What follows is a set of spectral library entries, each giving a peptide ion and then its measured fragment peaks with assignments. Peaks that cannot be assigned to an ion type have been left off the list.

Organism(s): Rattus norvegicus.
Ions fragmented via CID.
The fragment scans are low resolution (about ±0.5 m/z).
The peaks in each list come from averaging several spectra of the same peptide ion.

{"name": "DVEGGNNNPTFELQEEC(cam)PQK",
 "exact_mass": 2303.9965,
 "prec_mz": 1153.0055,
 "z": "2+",
 "ms2": [[372.30, 11, "y3"], [532.30, 29, "y4"], [661.30, 16, "y5"], [783.40, 24, "b8-NH3"], [784.30, 8, "b8-NH3 iso1"], [790.40, 33, "y6"], [791.40, 11, "y6 iso1"], [800.30, 22, "b8"], [801.30, 8, "b8 iso1"], [900.30, 11, "y7-H2O"], [901.30, 15, "y7-NH3"], [918.40, 29, "y7"], [919.40, 11, "y7 iso1"], [953.10, 10, "y16^2+"], [981.30, 53, "y17^2+ or b10-NH3"], [1031.40, 46, "y8"], [1032.50, 20, "y8 iso1"], [1046.20, 37, "y18^2+"], [1095.60, 8, "y19^2+"], [1128.40, 33, "b11-NH3"], [1129.40, 17, "b11-NH3 iso1"], [1257.40, 11, "b12-NH3"], [1274.40, 12, "b12"], [1307.60, 19, "y10"], [1308.50, 15, "y10 iso1"], [1370.60, 12, "b13-NH3"], [1387.50, 12, "b13"], [1388.40, 9, "b13 iso1"], [1505.60, 100, "y12"], [1506.60, 75, "y12 iso1"], [1515.60, 11, "b14"], [1516.60, 10, "b14 iso1"], [1619.60, 20, "y13"], [1620.60, 16, "y13 iso1"], [1644.70, 9, "b15"], [1733.80, 8, "y14"], [1734.80, 8, "y14 iso1"], [1756.70, 9, "b16-NH3"], [1773.60, 15, "b16"], [1774.50, 12, "b16 iso1"], [1916.70, 10, "b17-NH3"], [1933.70, 20, "b17"], [1934.70, 15, "b17 iso1"]]}
Assignment confidence: 0.99

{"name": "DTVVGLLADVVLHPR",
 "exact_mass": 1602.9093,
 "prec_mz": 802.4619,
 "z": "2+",
 "ms2": [[272.10, 48, "y2"], [409.30, 80, "y3"], [410.40, 17, "y3 iso1"], [522.30, 52, "y4"], [567.30, 26, "b6-H2O"], [585.40, 15, "b6"], [621.40, 44, "y5"], [645.10, 30, "y12^2+"], [694.70, 13, "y13^2+"], [698.40, 25, "b7"], [720.40, 66, "y6"], [745.20, 21, "y14^2+"], [769.30, 20, "b8"], [793.40, 21, "prec-H2O^2+"], [835.50, 69, "y7"], [836.40, 36, "y7 iso1"], [866.50, 14, "b9-H2O"], [906.50, 100, "y8"], [907.40, 59, "y8 iso1"], [965.50, 14, "b10-H2O"], [983.40, 30, "b10"], [1019.50, 78, "y9"], [1020.60, 42, "y9 iso1"], [1064.40, 15, "b11-H2O"], [1082.50, 41, "b11"], [1132.70, 13, "y10"], [1189.60, 47, "y11"], [1190.60, 38, "y11 iso1"], [1332.60, 72, "b13"], [1333.60, 60, "b13 iso1"]]}
Assignment confidence: 0.99

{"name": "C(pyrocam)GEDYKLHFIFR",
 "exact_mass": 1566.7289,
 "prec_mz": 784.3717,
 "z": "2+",
 "ms2": [[435.40, 8, "y3"], [445.20, 17, "b4"], [562.60, 100, "y8^2+"], [582.40, 29, "y4"], [583.40, 10, "y4 iso1"], [608.20, 4, "b5"], [620.10, 14, "y9^2+"], [718.30, 5, "b6-H2O"], [719.40, 59, "y5"], [720.50, 28, "y5 iso1"], [775.40, 23, "prec-H2O^2+"], [831.40, 14, "b7-H2O"], [832.50, 56, "y6"], [833.50, 26, "y6 iso1"], [849.40, 11, "b7"], [850.40, 4, "b7 iso1"], [960.60, 12, "y7"], [961.70, 7, "y7 iso1"], [986.40, 10, "b8"], [987.50, 6, "b8 iso1"], [1133.50, 5, "b9"]]}
Assignment confidence: 0.99

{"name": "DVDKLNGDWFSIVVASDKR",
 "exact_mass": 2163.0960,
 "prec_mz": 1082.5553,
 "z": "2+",
 "ms2": [[553.40, 13, "b5-H2O"], [571.40, 14, "b5"], [576.40, 18, "y5"], [675.40, 25, "y6"], [774.50, 31, "y7"], [775.50, 10, "y7 iso1"], [840.40, 21, "b8-NH3"], [857.40, 46, "b8"], [858.40, 16, "b8 iso1"], [887.50, 12, "y8"], [918.20, 100, "y16^2+"], [974.50, 35, "y9"], [1024.90, 38, "y18^2+"], [1121.50, 20, "y10"], [1122.50, 13, "y10 iso1"], [1307.60, 98, "y11"], [1308.60, 74, "y11 iso1"], [1390.40, 11, "b12"], [1422.70, 11, "y12"], [1479.60, 24, "y13"], [1480.70, 15, "y13 iso1"], [1588.70, 11, "b14"], [1593.70, 34, "y14"], [1594.70, 24, "y14 iso1"], [1706.80, 14, "y15"], [1843.70, 11, "b17-H2O"], [1844.70, 18, "b17-NH3"], [1861.80, 45, "b17"], [1862.70, 43, "b17 iso1"], [1989.80, 12, "b18"], [1990.80, 15, "b18 iso1"]]}
Assignment confidence: 0.99

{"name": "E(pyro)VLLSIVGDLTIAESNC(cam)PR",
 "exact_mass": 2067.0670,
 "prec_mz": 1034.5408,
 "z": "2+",
 "ms2": [[432.20, 23, "y3"], [546.30, 15, "y4"], [633.30, 49, "y5"], [634.20, 18, "y5 iso1"], [762.30, 41, "y6"], [816.50, 12, "y15^2+"], [833.30, 100, "y7"], [834.40, 46, "y7 iso1"], [946.50, 19, "y8"], [947.60, 12, "y8 iso1"], [1047.30, 14, "y9"], [1332.50, 19, "y12"], [1333.70, 13, "y12 iso1"]]}
Assignment confidence: 0.99